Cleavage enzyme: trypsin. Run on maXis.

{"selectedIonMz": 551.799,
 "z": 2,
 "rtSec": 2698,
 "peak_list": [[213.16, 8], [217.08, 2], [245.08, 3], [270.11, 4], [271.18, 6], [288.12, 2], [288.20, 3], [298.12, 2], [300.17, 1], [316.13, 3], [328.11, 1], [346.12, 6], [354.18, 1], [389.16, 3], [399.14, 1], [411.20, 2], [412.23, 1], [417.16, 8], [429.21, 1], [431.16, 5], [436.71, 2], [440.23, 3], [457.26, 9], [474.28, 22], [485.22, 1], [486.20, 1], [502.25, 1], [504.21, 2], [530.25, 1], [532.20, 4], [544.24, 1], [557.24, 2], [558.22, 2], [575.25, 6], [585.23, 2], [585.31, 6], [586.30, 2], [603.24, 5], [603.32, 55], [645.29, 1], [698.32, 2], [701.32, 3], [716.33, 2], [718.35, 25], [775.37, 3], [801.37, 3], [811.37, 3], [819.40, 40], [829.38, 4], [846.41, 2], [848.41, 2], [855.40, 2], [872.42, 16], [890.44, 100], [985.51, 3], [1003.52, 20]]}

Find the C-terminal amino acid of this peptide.
R = arginine.

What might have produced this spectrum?
VLATDEWLR (confidence 99%)

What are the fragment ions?
890.44 = y7; 603.32 = y4; 819.40 = y6; 718.35 = y5; 474.28 = y3; 1003.52 = y8; 872.42 = y7-H2O; 457.26 = y3-NH3; 417.16 = internal ATDE; 213.16 = b2; 271.18 = y2-NH3; 585.31 = y4-H2O; 346.12 = internal TDE; 431.16 = internal DEW; 532.20 = internal TDEW; 270.11 = internal ATD-H2O; 701.32 = y5-NH3; 985.51 = y8-H2O; 288.20 = y2; 316.13 = internal EW; 245.08 = internal DE; 288.12 = internal ATD; 586.30 = y4-NH3; 298.12 = internal EW-H2O; 436.71 = y7-H2O^2; 411.20 = internal EWL-H2O; 217.08 = internal TD; 429.21 = internal EWL; 300.17 = internal WL; 328.11 = internal TDE-H2O; 544.24 = internal DEWL

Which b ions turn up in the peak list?
b2.

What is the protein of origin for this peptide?
External alternative NAD(P)H-ubiquinone oxidoreductase B4, mitochondrial (NDB4, Q9SKT7), residues 356 to 364 (other genes whose proteins hold it: 3).